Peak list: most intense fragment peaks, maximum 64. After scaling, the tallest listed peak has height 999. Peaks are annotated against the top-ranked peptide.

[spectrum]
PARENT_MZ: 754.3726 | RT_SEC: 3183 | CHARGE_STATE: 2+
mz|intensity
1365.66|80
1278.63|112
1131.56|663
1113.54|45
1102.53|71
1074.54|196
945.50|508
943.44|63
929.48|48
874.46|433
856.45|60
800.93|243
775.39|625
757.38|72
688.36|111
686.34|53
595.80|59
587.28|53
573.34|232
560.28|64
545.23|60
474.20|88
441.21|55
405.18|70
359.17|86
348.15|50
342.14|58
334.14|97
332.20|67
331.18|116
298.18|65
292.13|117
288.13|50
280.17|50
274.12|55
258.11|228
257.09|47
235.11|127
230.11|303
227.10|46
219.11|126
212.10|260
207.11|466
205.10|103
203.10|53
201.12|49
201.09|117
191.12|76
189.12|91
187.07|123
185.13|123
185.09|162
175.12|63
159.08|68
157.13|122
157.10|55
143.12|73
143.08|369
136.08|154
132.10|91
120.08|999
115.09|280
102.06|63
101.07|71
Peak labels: 102.06 is Imm-E, 115.09 is a2, 120.08 is Imm-F, 132.10 is y1, 143.08 is b2, 159.08 is internal-AS, 187.07 is internal-GE, 189.12 is y2, 201.09 is internal-EA, 205.10 is internal-FG, 207.11 is internal-SF-CO, 212.10 is b3-H2O, 230.11 is b3, 235.11 is internal-SF, 258.11 is internal-GEA, 274.12 is internal-SFG-H2O, 292.13 is internal-SFG, 334.14 is internal-FGE, 359.17 is b4-H2O, 405.18 is internal-FGEA, 545.23 is b6-H2O, 573.34 is y5, 587.28 is b12-NH3(2+), 688.36 is y6, 757.38 is y7-H2O, 775.39 is y7, 856.45 is y8-H2O, 874.46 is y8, 945.50 is y9, 1074.54 is y10, 1131.56 is y11, 1278.63 is y12, 1365.66 is y13
Sequence: AASFGEAVSDRVEGL
P(correct): 0.99
Elemental formula: C64H102N18O24
Precursor mass error: -0.5 ppm
Bond coverage: 11 of 14
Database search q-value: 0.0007
Order not fixed by the main ion series: R11-E13

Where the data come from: The material is from Synechococcus elongatus PCC 7942 = FACHB-805. Experimental condition: strain: PCC 7942; material: isolated thylakoid membranes; genotype: wild type; medium: BG11; treatment: growth light (40 µmol photons m-2 s-1); time: 14 days. Digestion enzyme: trypsin. Analysis was carried out on Q Exactive.